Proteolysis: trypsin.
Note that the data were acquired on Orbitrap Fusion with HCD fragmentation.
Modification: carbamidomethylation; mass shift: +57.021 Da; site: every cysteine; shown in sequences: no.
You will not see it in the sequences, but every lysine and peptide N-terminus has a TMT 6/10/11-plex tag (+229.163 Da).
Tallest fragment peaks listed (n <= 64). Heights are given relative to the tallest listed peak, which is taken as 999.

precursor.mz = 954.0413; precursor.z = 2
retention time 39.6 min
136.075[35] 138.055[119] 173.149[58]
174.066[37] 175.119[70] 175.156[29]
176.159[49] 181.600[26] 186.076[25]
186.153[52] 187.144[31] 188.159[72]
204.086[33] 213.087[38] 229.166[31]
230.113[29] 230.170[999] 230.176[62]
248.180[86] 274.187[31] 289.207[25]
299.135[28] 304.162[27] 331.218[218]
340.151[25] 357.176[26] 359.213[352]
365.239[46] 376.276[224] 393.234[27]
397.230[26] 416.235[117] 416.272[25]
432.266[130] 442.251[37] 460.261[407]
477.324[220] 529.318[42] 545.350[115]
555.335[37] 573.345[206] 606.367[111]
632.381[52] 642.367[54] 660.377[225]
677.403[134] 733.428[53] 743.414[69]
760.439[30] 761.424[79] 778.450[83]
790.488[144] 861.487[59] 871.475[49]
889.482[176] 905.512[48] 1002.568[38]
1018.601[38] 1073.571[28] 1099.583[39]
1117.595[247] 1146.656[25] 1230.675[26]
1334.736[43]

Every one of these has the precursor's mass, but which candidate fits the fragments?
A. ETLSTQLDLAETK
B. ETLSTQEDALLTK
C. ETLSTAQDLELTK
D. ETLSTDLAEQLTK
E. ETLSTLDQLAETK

ETLSTQLDLAETK, option A.

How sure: very high, 99%
Annotated peaks:
230.113	int. TQ
230.170	intact tag
331.218	a1
357.176	int. QLD
359.213	b1
376.276	y1
432.266	a2
442.251	b2-H2O
460.261	b2
477.324	y2
545.350	a3
555.335	b3-H2O
573.345	b3
606.367	y3
632.381	a4
642.367	b4-H2O
660.377	b4
677.403	y4
733.428	a5
743.414	b5-H2O
761.424	b5
790.488	y5
861.487	a6
871.475	b6-H2O
889.482	b6
905.512	y6
1002.568	b7
1018.601	y7
1099.583	b8-H2O
1117.595	b8
1146.656	y8
1230.675	b9
1334.736	y10